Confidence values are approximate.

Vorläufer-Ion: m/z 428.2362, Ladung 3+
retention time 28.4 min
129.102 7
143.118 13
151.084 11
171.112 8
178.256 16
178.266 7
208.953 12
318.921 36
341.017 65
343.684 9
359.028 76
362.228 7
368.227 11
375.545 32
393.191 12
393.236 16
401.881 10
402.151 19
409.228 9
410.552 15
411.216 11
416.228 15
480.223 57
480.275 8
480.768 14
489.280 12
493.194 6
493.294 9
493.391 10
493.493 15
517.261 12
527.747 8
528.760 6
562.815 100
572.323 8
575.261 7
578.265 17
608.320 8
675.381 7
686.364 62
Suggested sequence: GTFQKLKSMSR
Conf.: very strong
Competing matches: none close
Modifications: none
Formula: C55H95N17O16S
Theoretical neutral mass: 1281.6863 Da
Share of listed intensity explained: 35%
Bonds covered: 6 of 10
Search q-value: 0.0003
From protein: Coiled-coil domain-containing protein 106 (CCDC106, Q9BWC9)
Organism: Homo sapiens
Order not fixed by the main ion series: Q4-L6, M9-R11
Annotation:
  375.545 y9+++
  393.191 y3
  393.236 b7-H2O++
  409.228 y10+++
  480.223 y4
  480.275 y8-H2O++
  480.768 y8-NH3++
  489.280 y8++
  562.815 y9++
  608.320 y5
  675.381 b6

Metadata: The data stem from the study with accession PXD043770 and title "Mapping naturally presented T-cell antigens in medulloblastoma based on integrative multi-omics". The sample was prepared from Homo sapiens. Recorded for this sample: material: brain tumor tissue; clinical group: medulloblastoma; extract: HLA class I immunoprecipitation (W6/32). Prep note: protease digestion skipped. Instrument and fragmentation method: Orbitrap Fusion Lumos, CID.